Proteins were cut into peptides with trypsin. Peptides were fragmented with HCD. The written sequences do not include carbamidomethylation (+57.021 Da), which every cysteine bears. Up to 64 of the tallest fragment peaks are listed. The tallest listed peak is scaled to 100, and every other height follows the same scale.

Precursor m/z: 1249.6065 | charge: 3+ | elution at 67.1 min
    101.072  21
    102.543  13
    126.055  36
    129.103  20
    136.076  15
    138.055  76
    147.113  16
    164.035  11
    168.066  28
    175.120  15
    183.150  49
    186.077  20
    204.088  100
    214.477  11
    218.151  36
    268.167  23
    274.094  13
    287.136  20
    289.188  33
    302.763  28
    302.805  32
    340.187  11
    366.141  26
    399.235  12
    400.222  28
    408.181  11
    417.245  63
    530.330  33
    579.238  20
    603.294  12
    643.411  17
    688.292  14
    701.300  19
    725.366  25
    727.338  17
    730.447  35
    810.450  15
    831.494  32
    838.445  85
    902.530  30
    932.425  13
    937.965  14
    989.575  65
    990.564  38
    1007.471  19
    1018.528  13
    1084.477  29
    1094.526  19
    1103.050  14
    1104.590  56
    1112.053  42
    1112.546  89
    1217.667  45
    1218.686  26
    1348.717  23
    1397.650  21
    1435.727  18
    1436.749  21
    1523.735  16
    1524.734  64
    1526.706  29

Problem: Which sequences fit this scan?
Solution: ASQLSTHLPTCAEGAPIGSGSSDSSMLDSATSLIQAAK, secure, 99%

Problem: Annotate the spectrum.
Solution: y23^2+i (1112.546), b8 (838.445), y10 (989.575), b15 (1524.734), y4 (417.245), y11 (1104.590), y12 (1217.667), y23^2 (1112.053), y2 (218.151), y7 (730.447), y3 (289.188), y5 (530.330), y8 (831.494), y9 (902.530), b4 (400.222), b7 (725.366), y13 (1348.717), int PIG (268.167), Q immonium (101.072), y29-H2O^2 (1397.650), b3 (287.136), y1-H2O (129.103), y14 (1435.727), b14^2 (727.338), y6 (643.411), y1 (147.113), a8 (810.450), y23-H2O^2 (1103.050), b10-H2O (1018.528), y4-H2O (399.235)

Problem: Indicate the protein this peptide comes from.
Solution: Catenin alpha-2 (Ctnna2, Q61301, Mus musculus), residues 833 to 870 (not unique: other genes encoding it, 1).

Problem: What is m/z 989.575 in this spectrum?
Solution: m/z 989.575 is due to y10, that is, the last 10 residues (SATSLIQAAK), charge 1+.

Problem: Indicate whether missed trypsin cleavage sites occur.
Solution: No, none.